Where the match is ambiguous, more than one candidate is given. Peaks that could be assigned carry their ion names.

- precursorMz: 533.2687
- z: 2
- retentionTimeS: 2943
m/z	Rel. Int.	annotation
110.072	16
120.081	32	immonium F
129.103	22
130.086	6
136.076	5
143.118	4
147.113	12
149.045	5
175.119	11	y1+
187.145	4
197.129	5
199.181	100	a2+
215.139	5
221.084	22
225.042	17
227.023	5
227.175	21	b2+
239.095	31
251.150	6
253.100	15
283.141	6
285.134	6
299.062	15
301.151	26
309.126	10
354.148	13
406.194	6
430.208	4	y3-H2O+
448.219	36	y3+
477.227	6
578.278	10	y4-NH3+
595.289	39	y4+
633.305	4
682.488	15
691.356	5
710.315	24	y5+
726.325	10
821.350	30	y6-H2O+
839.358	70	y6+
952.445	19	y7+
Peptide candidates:
1. LLQ[+0.9840]DFWSR (90%)
Formula: C50H72N12O14; Monoisotopic mass: 1064.5291 Da; Mass error: -5.9 ppm; Backbone bonds with an ion: 6 of 7; Measured neutral mass: 1064.523 Da

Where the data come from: Sample origin: Homo sapiens. Fragmentation was done with HCD.